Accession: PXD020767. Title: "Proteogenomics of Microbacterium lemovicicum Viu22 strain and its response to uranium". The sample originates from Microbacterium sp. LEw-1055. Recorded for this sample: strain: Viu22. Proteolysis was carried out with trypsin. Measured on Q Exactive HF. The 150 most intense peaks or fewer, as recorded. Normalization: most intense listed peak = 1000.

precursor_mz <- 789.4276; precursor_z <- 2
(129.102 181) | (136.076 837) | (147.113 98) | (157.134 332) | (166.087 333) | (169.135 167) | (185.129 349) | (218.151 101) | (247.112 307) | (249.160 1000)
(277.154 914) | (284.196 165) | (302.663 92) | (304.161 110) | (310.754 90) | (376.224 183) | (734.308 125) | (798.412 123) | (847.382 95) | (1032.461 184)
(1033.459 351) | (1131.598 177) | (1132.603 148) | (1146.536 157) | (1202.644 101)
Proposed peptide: YLVAPVHFAAQYAK [0.90]
PTMs: none
Calculated mass: 1576.8402 Da
Share of listed intensity explained: 60%
Bonds covered: 6 of 13
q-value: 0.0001
Annotation:
ion	m/z
a2	249.16
b2	277.15
Imm-Y	136.08
b3	376.22
y1-H2O	129.10
y10	1131.60
internal-LVA	284.20
y10 13C	1132.60
y7	798.41
y2	218.15
y11	1202.64
y1	147.11